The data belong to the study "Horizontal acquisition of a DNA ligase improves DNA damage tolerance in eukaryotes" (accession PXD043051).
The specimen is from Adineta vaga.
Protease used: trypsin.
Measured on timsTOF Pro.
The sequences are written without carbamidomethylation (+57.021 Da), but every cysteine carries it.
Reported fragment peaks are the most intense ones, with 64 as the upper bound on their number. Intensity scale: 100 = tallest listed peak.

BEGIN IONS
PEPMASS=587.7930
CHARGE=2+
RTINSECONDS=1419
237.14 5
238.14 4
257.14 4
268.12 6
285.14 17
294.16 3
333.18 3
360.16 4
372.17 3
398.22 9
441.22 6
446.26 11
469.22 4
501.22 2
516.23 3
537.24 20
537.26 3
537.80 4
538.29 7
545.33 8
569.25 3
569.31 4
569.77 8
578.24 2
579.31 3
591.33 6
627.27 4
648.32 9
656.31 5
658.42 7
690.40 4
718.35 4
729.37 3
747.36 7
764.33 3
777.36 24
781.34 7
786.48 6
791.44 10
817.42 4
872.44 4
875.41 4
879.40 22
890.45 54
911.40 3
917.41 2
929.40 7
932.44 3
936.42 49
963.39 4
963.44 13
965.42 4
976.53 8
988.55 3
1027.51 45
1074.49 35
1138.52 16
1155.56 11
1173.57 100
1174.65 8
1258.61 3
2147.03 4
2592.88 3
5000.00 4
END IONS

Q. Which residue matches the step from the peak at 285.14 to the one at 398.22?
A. Gap of 113.08 observed, consistent with residue mass 113.08 for leucine or isoleucine (L/I).

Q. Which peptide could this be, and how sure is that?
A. {"FHLEEEGSVK": "99%"}

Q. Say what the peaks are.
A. [(890.45, "y8"), (1027.51, "y9"), (777.36, "y7"), (285.14, "b2"), (398.22, "b3"), (648.32, "y6"), (929.40, "b8"), (656.31, "b5"), (257.14, "a2"), (872.44, "y8-H2O"), (911.40, "b8-H2O"), (501.22, "internal-LEEE")]

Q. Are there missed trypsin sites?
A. Missed cleavages: none.

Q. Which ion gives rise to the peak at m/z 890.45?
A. Ion y8 is the peak at m/z 890.45: the last 8 residues (LEEEGSVK), charge 1+.

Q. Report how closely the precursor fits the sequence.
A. The error is +4.1 ppm, given a calculated m/z of 587.7906.

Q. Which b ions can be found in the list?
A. b2, b3, b5 and b8.